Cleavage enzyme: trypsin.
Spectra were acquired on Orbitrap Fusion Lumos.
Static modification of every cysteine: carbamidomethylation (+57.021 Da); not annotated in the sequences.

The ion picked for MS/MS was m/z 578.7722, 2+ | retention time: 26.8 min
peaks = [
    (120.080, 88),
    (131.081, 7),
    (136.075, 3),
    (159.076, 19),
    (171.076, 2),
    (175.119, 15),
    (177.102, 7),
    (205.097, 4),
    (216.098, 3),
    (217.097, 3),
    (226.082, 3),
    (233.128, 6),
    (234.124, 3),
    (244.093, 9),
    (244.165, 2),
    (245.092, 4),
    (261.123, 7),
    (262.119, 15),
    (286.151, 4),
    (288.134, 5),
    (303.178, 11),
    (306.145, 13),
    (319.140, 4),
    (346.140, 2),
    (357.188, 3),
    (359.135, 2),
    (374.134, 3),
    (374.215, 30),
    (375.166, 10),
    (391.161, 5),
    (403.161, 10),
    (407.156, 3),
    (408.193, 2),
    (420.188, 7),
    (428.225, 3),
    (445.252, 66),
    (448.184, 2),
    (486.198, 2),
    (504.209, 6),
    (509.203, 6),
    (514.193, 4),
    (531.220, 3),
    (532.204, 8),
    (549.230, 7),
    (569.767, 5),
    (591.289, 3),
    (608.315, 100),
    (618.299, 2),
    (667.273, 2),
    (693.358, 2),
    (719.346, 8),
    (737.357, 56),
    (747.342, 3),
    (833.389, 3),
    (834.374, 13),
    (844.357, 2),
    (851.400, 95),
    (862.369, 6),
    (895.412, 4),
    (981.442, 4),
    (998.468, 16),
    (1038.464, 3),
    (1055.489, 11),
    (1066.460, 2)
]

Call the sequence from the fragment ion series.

Neutral mass 1155.530 Da (precursor m/z 578.7722, 2+).

Starting from water plus a proton (19.018), the y series reads from the C-terminus:
y1 175.119: +156.101 = R
y2 303.178: +128.059 = Q
y3 374.215: +71.037 = A
y4 445.252: +71.037 = A
y5 608.315: +163.063 = Y
y6 737.357: +129.042 = E
y7 851.400: +114.043 = N
y8 998.468: +147.068 = F
y9 1055.489: +57.021 = G
Delta mass, final y ion to intact peptide (MH+): 101.05 = T

b series, N-terminal residue first, counted from a proton (1.007):
b2 159.076: +158.069 = maybe A + S, or G + T; order not shown
b3 306.145: +147.069 = F
b4 420.188: +114.043 = N
b5 549.230: +129.042 = E

The matched peptide reads TGFNEYAAQR and has a calculated mass of 1155.531 Da.

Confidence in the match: 99%
Identified fragments: 120.08 = immonium F, 131.08 = a2, 136.08 = immonium Y, 159.08 = b2, 175.12 = y1, 177.10 = internal-GF-CO, 205.10 = internal-GF, 216.10 = internal-NE-CO, 226.08 = internal-NE-H2O, 234.12 = internal-FN-CO, 244.09 = internal-NE, 262.12 = internal-FN, 286.15 = y2-NH3, 288.13 = b3-H2O, 303.18 = y2, 306.15 = b3, 319.14 = internal-GFN, 357.19 = y3-NH3, 374.22 = y3, 391.16 = internal-FNE, 403.16 = b4-NH3, 407.16 = internal-NEY, 420.19 = b4, 428.23 = y4-NH3, 445.25 = y4, 448.18 = internal-GFNE, 531.22 = b5-H2O, 532.20 = b5-NH3, 549.23 = b5, 569.77 = precursor-H2O^2+, 591.29 = y5-NH3, 608.32 = y5, 719.35 = y6-H2O, 737.36 = y6, 833.39 = y7-H2O, 834.37 = y7-NH3, 851.40 = y7, 981.44 = y8-NH3, 998.47 = y8, 1038.46 = y9-NH3, 1055.49 = y9